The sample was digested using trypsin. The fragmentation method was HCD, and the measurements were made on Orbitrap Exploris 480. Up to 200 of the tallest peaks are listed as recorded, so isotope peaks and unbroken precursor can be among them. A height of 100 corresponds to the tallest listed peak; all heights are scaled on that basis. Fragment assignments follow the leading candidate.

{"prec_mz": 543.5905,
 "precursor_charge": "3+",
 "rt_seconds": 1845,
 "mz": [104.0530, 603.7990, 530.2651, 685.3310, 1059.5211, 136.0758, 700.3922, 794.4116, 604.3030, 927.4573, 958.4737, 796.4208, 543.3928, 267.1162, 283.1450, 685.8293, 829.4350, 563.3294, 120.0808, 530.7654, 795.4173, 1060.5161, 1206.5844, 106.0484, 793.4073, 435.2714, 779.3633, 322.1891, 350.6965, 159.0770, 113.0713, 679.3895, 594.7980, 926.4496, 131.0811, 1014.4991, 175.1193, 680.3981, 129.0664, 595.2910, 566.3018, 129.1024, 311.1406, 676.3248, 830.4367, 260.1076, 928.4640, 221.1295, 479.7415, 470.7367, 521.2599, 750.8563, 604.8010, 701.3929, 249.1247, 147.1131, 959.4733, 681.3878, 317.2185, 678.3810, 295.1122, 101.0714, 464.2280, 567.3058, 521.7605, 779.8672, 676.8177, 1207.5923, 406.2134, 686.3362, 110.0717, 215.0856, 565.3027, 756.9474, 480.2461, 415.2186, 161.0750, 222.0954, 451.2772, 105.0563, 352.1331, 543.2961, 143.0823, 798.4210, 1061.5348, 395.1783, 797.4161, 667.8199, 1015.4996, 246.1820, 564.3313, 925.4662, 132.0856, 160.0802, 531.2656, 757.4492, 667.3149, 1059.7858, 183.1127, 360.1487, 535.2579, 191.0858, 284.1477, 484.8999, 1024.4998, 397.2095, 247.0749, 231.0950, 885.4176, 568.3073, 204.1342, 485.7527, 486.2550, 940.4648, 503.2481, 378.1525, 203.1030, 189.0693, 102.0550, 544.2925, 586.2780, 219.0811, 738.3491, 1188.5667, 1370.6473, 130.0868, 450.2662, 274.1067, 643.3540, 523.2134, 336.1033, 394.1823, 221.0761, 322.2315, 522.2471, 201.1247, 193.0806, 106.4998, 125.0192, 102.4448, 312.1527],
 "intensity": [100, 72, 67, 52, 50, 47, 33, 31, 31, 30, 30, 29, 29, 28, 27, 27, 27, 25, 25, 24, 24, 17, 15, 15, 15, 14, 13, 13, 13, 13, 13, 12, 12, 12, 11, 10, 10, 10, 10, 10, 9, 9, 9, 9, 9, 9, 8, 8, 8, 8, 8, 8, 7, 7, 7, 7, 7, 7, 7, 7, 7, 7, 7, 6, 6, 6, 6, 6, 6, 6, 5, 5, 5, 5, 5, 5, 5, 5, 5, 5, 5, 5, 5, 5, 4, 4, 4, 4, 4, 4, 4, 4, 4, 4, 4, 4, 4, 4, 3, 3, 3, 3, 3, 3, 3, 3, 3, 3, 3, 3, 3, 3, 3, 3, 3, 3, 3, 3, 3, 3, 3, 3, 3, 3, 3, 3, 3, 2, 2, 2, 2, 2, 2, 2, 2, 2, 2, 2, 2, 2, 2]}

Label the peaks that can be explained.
{"175.1193": "y1 +R", "322.1891": "y2 +F", "435.2714": "y3 +L", "563.3294": "y4 +Q", "700.3922": "y5 +H", "350.6965": "y5++", "829.4350": "y6 +E", "415.2186": "y6++", "958.4737": "y7 +E", "479.7415": "y7++", "1059.5211": "y8 +T", "530.2651": "y8++", "1206.5844": "y9 +F", "603.7990": "y9++", "685.3310": "y10++ +Y", "750.8563": "y11++ +M", "779.3633": "y12++ +G", "129.0664": "b2 +AG", "260.1076": "b3 +M", "406.2134": "y6-H2O++", "940.4648": "y7-H2O", "470.7367": "y7-H2O++", "521.2599": "y8-H2O++", "1188.5667": "y9-H2O", "594.7980": "y9-H2O++", "595.2910": "y9-NH3++", "676.3248": "y10-H2O++", "676.8177": "y10-NH3++", "101.0714": "a2", "161.0750": "int(GM-CO)", "189.0693": "int(GM)", "221.1295": "int(FT-CO)", "249.1247": "int(FT)", "267.1162": "int(MY-CO)", "283.1450": "int(YF-CO)", "295.1122": "int(MY)", "311.1406": "int(YF)", "352.1331": "int(GMY)", "102.0550": "imm(E)", "104.0530": "imm(M)", "110.0717": "imm(H)", "120.0808": "imm(F)", "136.0758": "imm(Y)", "105.0563": "imm(M) 13C", "284.1477": "int(YF-CO) 13C", "480.2461": "y7++ 13C", "521.7605": "y8-H2O++ 13C", "530.7654": "y8++ 13C", "531.2656": "y8++ 13C2", "564.3313": "y4 13C", "604.3030": "y9++ 13C", "604.8010": "y9++ 13C2", "685.8293": "y10++ 13C", "686.3362": "y10++ 13C2", "701.3929": "y5 13C", "779.8672": "y12++ 13C", "830.4367": "y6 13C", "959.4733": "y7 13C", "1060.5161": "y8 13C", "1207.5923": "y9 13C"}

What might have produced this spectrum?
AGMYFTEEHQLFR [99%]

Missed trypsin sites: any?
It has none.

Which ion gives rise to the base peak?
m/z 104.0530 is labelled imm(M), which refers to the immonium ion of methionine.